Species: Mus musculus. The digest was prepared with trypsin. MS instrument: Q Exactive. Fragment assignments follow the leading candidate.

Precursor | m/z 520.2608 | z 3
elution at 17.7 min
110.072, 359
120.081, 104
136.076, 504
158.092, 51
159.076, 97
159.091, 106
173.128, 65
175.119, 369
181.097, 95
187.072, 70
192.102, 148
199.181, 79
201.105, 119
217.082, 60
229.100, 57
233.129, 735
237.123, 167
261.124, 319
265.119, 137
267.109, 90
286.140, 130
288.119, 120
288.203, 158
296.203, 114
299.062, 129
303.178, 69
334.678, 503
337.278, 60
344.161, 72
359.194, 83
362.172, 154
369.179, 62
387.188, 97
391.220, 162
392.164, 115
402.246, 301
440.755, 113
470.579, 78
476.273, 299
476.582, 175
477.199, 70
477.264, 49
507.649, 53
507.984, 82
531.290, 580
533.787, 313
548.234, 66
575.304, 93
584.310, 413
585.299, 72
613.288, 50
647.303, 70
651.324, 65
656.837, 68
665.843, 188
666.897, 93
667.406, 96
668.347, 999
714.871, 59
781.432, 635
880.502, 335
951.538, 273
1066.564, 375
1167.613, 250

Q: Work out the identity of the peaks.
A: [(175.119, "y1"), (303.178, "y2"), (402.246, "y3"), (531.290, "y4"), (668.347, "y5"), (334.678, "y5(2+)"), (781.432, "y6"), (391.220, "y6(2+)"), (880.502, "y7"), (440.755, "y7(2+)"), (951.538, "y8"), (476.273, "y8(2+)"), (1066.564, "y9"), (533.787, "y9(2+)"), (1167.613, "y10"), (584.310, "y10(2+)"), (665.843, "y11(2+)"), (476.582, "y12(3+)"), (229.100, "b2"), (392.164, "b3"), (158.092, "y1-NH3"), (651.324, "y5-NH3"), (575.304, "y10-H2O(2+)"), (656.837, "y11-H2O(2+)"), (201.105, "a2"), (159.076, "internal-DA-CO"), (187.072, "internal-DA"), (217.082, "internal-TD"), (233.129, "internal-PY-CO"), (237.123, "internal-YT-CO"), (261.124, "internal-PY"), (265.119, "internal-YT"), (267.109, "internal-HE"), (286.140, "internal-DAV"), (288.119, "internal-TDA"), (344.161, "internal-PYT-H2O"), (362.172, "internal-PYT"), (387.188, "internal-TDAV"), (477.199, "internal-PYTD"), (548.234, "internal-PYTDA"), (647.303, "internal-PYTDAV"), (110.072, "imm. H"), (136.076, "imm. Y")]

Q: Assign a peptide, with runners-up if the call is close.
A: MPYTDAVIHEVQR, probability 0.99